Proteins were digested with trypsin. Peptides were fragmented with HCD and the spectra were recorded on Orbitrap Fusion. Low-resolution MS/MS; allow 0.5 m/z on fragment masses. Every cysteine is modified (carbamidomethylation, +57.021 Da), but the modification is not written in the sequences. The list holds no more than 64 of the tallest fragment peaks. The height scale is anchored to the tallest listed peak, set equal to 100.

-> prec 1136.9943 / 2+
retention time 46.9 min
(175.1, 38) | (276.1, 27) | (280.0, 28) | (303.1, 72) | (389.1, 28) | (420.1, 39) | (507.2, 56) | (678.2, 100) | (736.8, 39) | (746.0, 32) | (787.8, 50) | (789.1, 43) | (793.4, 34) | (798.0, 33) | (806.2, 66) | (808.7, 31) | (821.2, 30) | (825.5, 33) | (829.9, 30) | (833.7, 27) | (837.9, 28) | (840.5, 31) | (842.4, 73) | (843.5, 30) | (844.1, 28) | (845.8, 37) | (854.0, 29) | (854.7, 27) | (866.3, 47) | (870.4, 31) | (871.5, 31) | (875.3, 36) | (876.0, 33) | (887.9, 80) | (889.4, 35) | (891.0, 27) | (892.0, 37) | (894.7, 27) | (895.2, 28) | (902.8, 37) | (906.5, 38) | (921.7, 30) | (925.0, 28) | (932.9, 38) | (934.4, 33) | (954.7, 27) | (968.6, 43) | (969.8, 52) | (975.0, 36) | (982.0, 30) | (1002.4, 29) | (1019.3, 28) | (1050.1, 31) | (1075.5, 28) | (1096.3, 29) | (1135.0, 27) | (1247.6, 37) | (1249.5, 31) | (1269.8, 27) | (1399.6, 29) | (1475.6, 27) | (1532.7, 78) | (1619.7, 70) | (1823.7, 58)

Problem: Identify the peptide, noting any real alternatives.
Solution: AACFGFSGGGNNNNVQGNSSGTR
Estimated probability: 0.99
Other candidates: none close

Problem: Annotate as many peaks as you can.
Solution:
  175.1 y1
  276.1 y2
  303.1 b3
  420.1 y4
  507.2 y5 or b5
  678.2 y7
  806.2 y8
  1002.4 y10-NH3
  1019.3 y10
  1247.6 y12
  1475.6 y15
  1532.7 y16
  1619.7 y17
  1823.7 y19

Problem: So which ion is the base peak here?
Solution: It is y7 at m/z 678.2: the last 7 residues (GNSSGTR), charge 1+.